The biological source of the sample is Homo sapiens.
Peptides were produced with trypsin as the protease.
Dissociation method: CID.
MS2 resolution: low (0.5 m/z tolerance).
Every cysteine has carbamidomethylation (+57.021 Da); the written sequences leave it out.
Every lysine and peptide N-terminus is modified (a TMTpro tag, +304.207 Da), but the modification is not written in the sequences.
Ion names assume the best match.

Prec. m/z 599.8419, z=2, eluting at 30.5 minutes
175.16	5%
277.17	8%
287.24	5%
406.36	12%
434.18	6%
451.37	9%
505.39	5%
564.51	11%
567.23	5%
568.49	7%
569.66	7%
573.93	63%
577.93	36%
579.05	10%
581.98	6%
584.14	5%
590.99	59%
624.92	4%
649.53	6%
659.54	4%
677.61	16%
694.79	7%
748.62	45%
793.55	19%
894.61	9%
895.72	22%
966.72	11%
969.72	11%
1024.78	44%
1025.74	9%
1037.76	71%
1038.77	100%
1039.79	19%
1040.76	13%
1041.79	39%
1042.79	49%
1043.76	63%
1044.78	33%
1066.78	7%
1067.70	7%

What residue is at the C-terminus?
R = arginine.

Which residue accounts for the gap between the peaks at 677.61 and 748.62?
The match is alanine (A): gap 71.01, residue mass 71.04.

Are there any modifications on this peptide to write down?
Nope.

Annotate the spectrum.
y1 175.16, y2-NH3 287.24, b1 406.36, y3 451.37, y4-NH3 505.39, b3 564.51, p-H2O++ 590.99, a4 649.53, b4-H2O 659.54, b4 677.61, b5 748.62, y7 793.55, b6 895.72, b7 1024.78, b7 iso1 1025.74

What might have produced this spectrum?
TGTLAFER
Probability: 99%

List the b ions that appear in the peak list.
b1, b3, b4, b5, b6 and b7.

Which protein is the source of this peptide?
Arachidonate 5-lipoxygenase-activating protein (ALOX5AP, P20292), residues 45 to 52.

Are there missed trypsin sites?
Zero missed sites.